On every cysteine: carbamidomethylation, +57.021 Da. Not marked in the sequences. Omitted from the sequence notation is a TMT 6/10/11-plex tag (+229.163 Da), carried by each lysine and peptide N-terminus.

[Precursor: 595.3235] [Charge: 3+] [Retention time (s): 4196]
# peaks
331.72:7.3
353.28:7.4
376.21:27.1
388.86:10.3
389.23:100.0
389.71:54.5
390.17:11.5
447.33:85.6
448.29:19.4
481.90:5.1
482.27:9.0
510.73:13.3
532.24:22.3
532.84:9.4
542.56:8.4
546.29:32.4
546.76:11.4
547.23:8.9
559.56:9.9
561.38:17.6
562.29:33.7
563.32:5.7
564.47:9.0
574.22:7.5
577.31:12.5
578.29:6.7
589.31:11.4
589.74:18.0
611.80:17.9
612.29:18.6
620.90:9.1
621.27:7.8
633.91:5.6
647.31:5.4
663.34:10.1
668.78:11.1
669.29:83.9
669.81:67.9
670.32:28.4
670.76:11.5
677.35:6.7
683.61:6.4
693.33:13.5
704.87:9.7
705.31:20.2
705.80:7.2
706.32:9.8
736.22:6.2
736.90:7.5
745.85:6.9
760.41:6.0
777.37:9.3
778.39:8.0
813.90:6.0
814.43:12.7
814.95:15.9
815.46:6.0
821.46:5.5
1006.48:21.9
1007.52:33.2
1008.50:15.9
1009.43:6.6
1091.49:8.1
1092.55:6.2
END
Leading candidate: RYLDWGAMN[+0.9840]AK - confident, 98%
Calculated mass: 1782.9493 Da; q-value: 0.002; Neutral mass: 1782.949 Da
Peak labels:
b(4)++	389.23
y(2)	447.33
b(9)++	669.29
y(3)	562.29
y(7)	1007.52
b(7)++	546.29
y(1)	376.21
b(2)-NH3	532.24
b(10)++	705.31
y(2) 13C	448.29
b(8)++	612.29
y(7) 13C	1008.50
y(4)	693.33
b(6)++	510.73
p-H2O+++	589.31
b(4)	777.37
b(5)++	482.27
b(7)	1091.49
b(3)++	331.72
b(7) 13C	1092.55
b(4)-NH3	760.41
y(3) 13C	563.32
y(6)	821.46

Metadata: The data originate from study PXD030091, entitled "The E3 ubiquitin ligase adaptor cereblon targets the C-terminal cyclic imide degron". Organisms in this study: Homo sapiens and Bos taurus. Experimental condition: material: eye lens; extract: tryptic peptides, high-pH reversed-phase fraction; fraction: 4. Digestion protease: trypsin. Setup: Orbitrap Fusion Lumos, CID. The fragment scans are low resolution (about ±0.5 m/z).